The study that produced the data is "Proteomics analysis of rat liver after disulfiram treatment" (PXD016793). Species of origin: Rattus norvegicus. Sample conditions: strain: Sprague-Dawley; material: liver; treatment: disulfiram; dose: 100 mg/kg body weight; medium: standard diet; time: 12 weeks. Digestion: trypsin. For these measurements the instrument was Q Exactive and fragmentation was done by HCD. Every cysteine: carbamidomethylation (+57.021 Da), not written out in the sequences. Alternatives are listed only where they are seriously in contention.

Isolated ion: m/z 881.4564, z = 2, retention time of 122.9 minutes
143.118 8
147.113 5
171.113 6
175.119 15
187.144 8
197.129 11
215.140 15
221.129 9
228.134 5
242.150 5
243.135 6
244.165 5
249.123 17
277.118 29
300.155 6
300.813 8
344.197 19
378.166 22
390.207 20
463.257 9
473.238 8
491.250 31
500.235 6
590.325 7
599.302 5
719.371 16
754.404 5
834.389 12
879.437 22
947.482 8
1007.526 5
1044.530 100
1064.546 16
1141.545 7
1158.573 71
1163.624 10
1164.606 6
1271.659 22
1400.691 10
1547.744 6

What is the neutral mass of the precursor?
1760.898 Da [(m/z − 1.00728) × 2].

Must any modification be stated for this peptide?
No, there is none to report.

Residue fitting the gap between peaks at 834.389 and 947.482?
Measured gap 113.093 versus residue mass 113.084: a match to leucine or isoleucine (L/I).

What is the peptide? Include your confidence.
#1 ITFEINPLDETVSQR [confident]

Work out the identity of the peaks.
175.119 y1
187.144 a2
197.129 b2-H2O
215.140 b2
221.129 internal TF-CO
228.134 internal IN
243.135 internal EI
249.123 internal TF
277.118 internal FE
344.197 b3-H2O
378.166 internal TFE
390.207 y3
463.257 a4
473.238 b4-H2O
491.250 b4
590.325 y5
719.371 y6
834.389 y7
947.482 y8
1044.530 y9
1141.545 y10-NH3
1158.573 y10
1271.659 y11
1400.691 y12
1547.744 y13

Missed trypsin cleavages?
No missed sites.

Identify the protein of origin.
Vacuolar protein sorting 13 homolog A (Vps13a, A0A8I5ZVN0), residues 565 to 579 (shared; other genes: 1).

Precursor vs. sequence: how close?
Theoretical m/z = 881.4545, thus error = +2.1 ppm.

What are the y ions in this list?
y1, y3, y5, y6, y7, y8, y9, y10, y11, y12 and y13.